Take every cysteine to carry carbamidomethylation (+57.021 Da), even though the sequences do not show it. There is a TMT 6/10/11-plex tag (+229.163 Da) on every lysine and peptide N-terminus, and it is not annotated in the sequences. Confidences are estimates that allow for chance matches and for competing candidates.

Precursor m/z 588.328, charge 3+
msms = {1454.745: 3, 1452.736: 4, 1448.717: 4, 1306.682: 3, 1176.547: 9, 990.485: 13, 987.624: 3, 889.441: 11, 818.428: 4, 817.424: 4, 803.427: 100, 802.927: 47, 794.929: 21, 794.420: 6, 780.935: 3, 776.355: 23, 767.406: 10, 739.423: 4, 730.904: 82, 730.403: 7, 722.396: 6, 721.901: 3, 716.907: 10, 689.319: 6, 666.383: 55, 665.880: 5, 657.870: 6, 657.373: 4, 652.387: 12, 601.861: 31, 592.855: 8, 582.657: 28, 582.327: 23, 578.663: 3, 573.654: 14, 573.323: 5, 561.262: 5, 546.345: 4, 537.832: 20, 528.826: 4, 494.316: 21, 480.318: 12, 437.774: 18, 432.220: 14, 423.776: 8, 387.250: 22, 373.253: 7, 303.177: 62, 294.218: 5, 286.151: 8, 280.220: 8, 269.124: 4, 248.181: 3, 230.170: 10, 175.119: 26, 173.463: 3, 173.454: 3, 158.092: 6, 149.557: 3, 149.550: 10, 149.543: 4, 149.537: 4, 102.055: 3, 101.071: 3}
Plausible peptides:
1. KGETLSQEEQR | 0.99
Elemental formula: C68[13C]8H129N19[15N]2O26; Matched intensity: 64%; Cleavages seen: 9 of 10; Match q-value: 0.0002; Protein: Choline/ethanolamine kinase (CHKB, Q9Y259); Protein positions: 322-332; Protein's organism: Homo sapiens
Identified fragments:
mz,ion
175.119,y1
303.177,y2
432.220,y3
561.262,y4
689.319,y5
776.355,y6
889.441,y7
990.485,y8
1176.547,y10
294.218,b1 2+
387.250,b3 2+
437.774,b4 2+
987.624,b5
494.316,b5 2+
537.832,b6 2+
601.861,b7 2+
666.383,b8 2+
730.904,b9 2+
794.929,b10 2+
158.092,y1-NH3
286.151,y2-NH3
528.826,b6-H2O 2+
592.855,b7-H2O 2+
657.373,b8-H2O 2+
657.870,b8-NH3 2+
721.901,b9-H2O 2+
722.396,b9-NH3 2+
582.327,parent-H2O 3+
582.657,parent-NH3 3+
101.071,imm Q
102.055,imm E
230.170,tag ion

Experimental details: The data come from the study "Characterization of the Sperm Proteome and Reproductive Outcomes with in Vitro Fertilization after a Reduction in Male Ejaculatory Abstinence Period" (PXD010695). Sample origin: Homo sapiens. Recorded for this sample: material: sperm from semen; clinical group: normal. Proteolysis was carried out with trypsin. The measurements used Orbitrap Fusion as the mass spectrometer and HCD for fragmentation.